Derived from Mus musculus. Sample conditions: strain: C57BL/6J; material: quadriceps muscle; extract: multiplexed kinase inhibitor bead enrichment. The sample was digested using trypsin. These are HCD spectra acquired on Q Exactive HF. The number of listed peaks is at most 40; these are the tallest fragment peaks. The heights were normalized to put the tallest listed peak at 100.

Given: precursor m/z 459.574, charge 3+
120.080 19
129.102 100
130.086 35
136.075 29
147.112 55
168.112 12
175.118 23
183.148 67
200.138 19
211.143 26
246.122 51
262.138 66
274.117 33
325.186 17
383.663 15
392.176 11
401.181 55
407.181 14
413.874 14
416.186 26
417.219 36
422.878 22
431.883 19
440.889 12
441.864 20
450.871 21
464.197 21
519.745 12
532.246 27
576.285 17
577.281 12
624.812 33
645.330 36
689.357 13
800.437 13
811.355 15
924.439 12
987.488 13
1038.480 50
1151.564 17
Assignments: y(1)-H2O at 129.102 | y(1)-NH3 at 130.086 | y(1) at 147.112 | y(2) at 262.138 | internal PLN at 325.186 | y(4) at 464.197 | y(9)++ at 519.745 | y(10)++ at 576.285 | y(5) at 577.281 | y(11)++ at 624.812 | b(7) at 800.437 | y(7) at 811.355 | y(8) at 924.439 | y(9) at 1038.480 | y(10) at 1151.564
Best candidate: KPLNID(-18.01)HLSDDK - 85% or none of these - 15%
Mods: dehydration on D6
Elemental formula: C60H97N17O20
Intensity explained: 43%
Backbone bonds with an ion: 9 of 11
Residues whose order the peaks leave open: D6-H7, S9-D10